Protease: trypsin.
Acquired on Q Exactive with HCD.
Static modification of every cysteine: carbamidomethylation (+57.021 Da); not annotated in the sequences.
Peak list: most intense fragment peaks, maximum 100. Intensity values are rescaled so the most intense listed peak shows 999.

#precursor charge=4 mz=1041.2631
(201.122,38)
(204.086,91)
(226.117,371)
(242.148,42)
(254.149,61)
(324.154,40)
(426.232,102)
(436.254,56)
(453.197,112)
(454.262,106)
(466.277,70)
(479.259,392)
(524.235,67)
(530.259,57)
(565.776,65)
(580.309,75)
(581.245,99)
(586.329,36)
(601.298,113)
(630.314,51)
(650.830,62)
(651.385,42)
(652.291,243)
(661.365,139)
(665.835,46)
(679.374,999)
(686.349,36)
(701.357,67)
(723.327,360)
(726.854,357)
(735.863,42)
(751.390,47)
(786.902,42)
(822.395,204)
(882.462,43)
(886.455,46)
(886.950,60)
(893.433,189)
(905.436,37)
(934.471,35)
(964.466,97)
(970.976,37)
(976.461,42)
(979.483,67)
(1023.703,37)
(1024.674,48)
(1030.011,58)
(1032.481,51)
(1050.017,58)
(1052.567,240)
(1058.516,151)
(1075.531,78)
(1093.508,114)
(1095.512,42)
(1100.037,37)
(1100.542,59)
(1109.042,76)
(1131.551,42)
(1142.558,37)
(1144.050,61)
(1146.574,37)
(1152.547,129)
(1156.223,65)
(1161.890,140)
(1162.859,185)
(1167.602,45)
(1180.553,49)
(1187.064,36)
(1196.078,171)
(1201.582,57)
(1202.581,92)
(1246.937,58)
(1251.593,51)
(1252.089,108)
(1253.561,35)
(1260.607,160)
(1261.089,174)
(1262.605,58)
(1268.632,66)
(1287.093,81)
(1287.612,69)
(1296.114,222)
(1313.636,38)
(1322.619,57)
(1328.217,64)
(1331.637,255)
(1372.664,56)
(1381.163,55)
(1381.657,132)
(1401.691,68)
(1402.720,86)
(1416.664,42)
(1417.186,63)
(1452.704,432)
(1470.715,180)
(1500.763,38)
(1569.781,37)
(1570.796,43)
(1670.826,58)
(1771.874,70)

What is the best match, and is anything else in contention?
VTPQPGVPPEEAGAAVAAESSTGTWTTVW[+15.9949]TDGLTSLDRYK (90%)

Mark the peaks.
201.12: b2, 226.12: int(PQ), 242.15: int(AAV), 254.15: int(PGV), 324.15: int(PPE), 426.23: b4, 453.20: int(PPEE), 466.28: y3, 479.26: int(PQPGV), 524.24: int(PPEEA), 580.31: b6, 661.37: b7-H2O, 679.37: b7, 726.85: y12-H2O++, 735.86: y12++, 882.46: y7, 886.46: y15++, 886.95: y15++ isotope, 970.98: y16-NH3++, 979.48: y16++, 1030.01: y17++, 1050.02: y18-NH3++, 1052.57: y9, 1058.52: y18++, 1100.04: y19-H2O++, 1100.54: y19-NH3++, 1109.04: y19++, 1131.55: b11, 1144.05: y20-NH3++, 1152.55: y20++, 1161.89: y33+++, 1167.60: y10, 1187.06: y21-H2O++, 1196.08: y21++, 1251.59: y22-H2O++, 1252.09: y22-NH3++, 1260.61: y22++, 1268.63: y11, 1287.09: y23-H2O++, 1287.61: y23-NH3++, 1296.11: y23++, 1313.64: b14-NH3, 1322.62: y24-H2O++, 1331.64: y24++, 1372.66: y25-NH3++, 1381.16: y25++, 1381.66: y25++ isotope, 1401.69: b15, 1416.66: y26++, 1452.70: y12-H2O, 1470.72: y12, 1500.76: b16, 1569.78: y13, 1570.80: y13 isotope, 1670.83: y14, 1771.87: b19

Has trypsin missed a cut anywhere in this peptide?
n = 1; after R38.

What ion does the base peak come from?
m/z 679.374 is identified as b7, representing the first 7 residues (VTPQPGV), charge 1+.